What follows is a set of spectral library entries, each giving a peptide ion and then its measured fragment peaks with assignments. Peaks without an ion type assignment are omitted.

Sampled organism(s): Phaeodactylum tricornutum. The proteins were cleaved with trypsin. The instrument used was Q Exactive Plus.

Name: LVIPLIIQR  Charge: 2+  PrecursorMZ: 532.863
  ion 852.564: 8 y7
  ion 739.479: 52 y6
  ion 722.454: 2 y6-NH3
  ion 642.428: 9 y5
  ion 529.344: 12 y4
  ion 416.259: 6 y3
  ion 370.244: 13 y6^2
  ion 324.226: 7 internal-IPL
  ion 303.175: 2 y2
  ion 227.175: 3 internal-LI
  ion 213.159: 40 b2
  ion 211.143: 11 internal-IP
  ion 199.180: 3 internal-LI-CO
  ion 185.164: 32 a2
  ion 183.149: 10 internal-IP-CO
  ion 175.118: 9 y1
  ion 101.071: 5 imm Q
  ion 86.097: 100 imm L/I
  ion 84.045: 5 imm Q-NH3
Confidence: 99%

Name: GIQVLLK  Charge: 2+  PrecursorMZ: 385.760
  ion 600.405: 7 y5
  ion 583.380: 8 y5-NH3
  ion 472.347: 5 y4
  ion 454.300: 2 internal-IQVL
  ion 373.279: 9 y3
  ion 341.216: 8 internal-IQV
  ion 299.170: 3 b3
  ion 260.195: 19 y2
  ion 242.185: 3 y2-H2O
  ion 228.133: 10 internal-QV
  ion 227.174: 1 internal-LL
  ion 213.159: 7 internal-VL
  ion 200.139: 6 internal-QV-CO
  ion 199.179: 4 internal-LL-CO
  ion 185.164: 6 internal-VL-CO
  ion 171.112: 10 b2
  ion 147.112: 24 y1
  ion 143.117: 100 a2
  ion 130.086: 9 y1-NH3
  ion 129.102: 17 y1-H2O
  ion 101.107: 1 imm K
  ion 101.071: 20 imm Q
  ion 86.097: 64 imm L/I
  ion 84.081: 9 imm K-NH3
  ion 84.045: 8 imm Q-NH3
  ion 72.081: 7 imm V
Confidence: 99%

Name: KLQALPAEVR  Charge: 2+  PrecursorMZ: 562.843
  ion 996.580: 27 y9
  ion 883.496: 47 y8
  ion 866.470: 10 y8-NH3
  ion 865.488: 3 y8-H2O
  ion 851.498: 3 b8
  ion 755.439: 36 y7
  ion 684.401: 19 y6
  ion 571.318: 59 y5
  ion 554.359: 8 b5
  ion 554.292: 5 y5-NH3
  ion 526.370: 4 a5
  ion 441.281: 4 b4
  ion 433.247: 9 y8-H2O^2
  ion 424.255: 3 b4-NH3
  ion 397.208: 3 internal-PAEV
  ion 370.245: 6 b3
  ion 353.215: 4 b3-NH3
  ion 352.234: 8 b3-H2O
  ion 313.186: 15 internal-LQA
  ion 298.139: 6 internal-PAE
  ion 286.163: 6 y5^2
  ion 274.186: 35 y2
  ion 257.160: 3 y2-NH3
  ion 242.185: 10 b2
  ion 242.149: 6 internal-LQ
  ion 225.159: 4 b2-NH3
  ion 224.175: 6 b2-H2O
  ion 214.191: 3 a2
  ion 200.102: 6 internal-QA
  ion 175.119: 21 y1
  ion 169.097: 2 internal-PA
  ion 158.092: 4 y1-NH3
  ion 102.055: 5 imm E
  ion 101.107: 11 a1
  ion 101.071: 7 imm Q
  ion 86.097: 42 imm L/I
  ion 84.081: 100 imm K-NH3
  ion 84.045: 9 imm E-H2O
Confidence: 99%

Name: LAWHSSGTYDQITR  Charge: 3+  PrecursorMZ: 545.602
  ion 1127.533: 6 y10
  ion 822.388: 11 b8-H2O
  ion 795.395: 9 y6
  ion 632.334: 29 y5
  ion 615.309: 5 y5-NH3
  ion 517.309: 27 y4
  ion 508.263: 5 b4
  ion 500.283: 19 y4-NH3
  ion 389.249: 21 y3
  ion 324.144: 10 internal-WH
  ion 276.165: 18 y2
  ion 259.140: 6 y2-NH3
  ion 244.092: 9 internal-DQ
  ion 225.098: 8 internal-HS
  ion 215.138: 6 internal-IT
  ion 197.128: 6 internal-IT-H2O
  ion 187.143: 12 internal-IT-CO
  ion 186.123: 4 y3-H2O^2
  ion 185.128: 12 b2
  ion 175.118: 33 y1
  ion 159.091: 12 imm W
  ion 159.076: 7 internal-GT
  ion 158.092: 8 y1-NH3
  ion 157.133: 16 a2
  ion 136.075: 100 imm Y
Confidence: 99%